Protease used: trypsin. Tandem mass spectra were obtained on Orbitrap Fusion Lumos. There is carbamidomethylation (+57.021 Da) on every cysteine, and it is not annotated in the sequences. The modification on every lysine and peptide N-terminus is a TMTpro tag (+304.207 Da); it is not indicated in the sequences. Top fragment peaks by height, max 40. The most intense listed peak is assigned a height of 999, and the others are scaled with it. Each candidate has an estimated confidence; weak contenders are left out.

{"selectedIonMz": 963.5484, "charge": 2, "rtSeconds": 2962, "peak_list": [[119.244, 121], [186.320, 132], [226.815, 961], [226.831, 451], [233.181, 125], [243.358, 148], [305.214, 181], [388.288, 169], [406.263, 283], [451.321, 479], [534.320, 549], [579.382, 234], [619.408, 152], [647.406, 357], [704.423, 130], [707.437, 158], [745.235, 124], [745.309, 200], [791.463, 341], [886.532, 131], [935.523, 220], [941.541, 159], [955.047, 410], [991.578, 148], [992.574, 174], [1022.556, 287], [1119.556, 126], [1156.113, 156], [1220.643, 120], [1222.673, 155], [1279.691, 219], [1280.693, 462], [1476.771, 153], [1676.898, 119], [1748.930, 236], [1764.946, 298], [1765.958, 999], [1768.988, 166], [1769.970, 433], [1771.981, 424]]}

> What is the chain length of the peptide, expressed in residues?
13 residues.

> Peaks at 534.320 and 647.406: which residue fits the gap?
They sit 113.086 apart, and that matches leucine or isoleucine (L/I) (residue mass 113.084).

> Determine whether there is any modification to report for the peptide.
None.

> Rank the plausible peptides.
1) TQIGSLSGGNQQK [0.99]

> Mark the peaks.
y1 +K: 451.321
y2 +Q: 579.382
y3 +Q: 707.437
y6 +GGN: 935.523
y7 +S: 1022.556
y9 +SL: 1222.673
y10 +G: 1279.691
b1 +T: 406.263
b2 +Q: 534.320
b3 +I: 647.406
b4 +G: 704.423
b5 +S: 791.463
b7 +LS: 991.578
b6-18: 886.532
a3: 619.408
precursor-17^2+: 955.047
tag ion: 305.214
b7 13C: 992.574

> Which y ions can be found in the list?
y1, y2, y3, y6, y7, y9 and y10.

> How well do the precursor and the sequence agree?
The calculated value is m/z 963.5486, and the resulting error is -0.3 ppm.

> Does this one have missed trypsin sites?
None.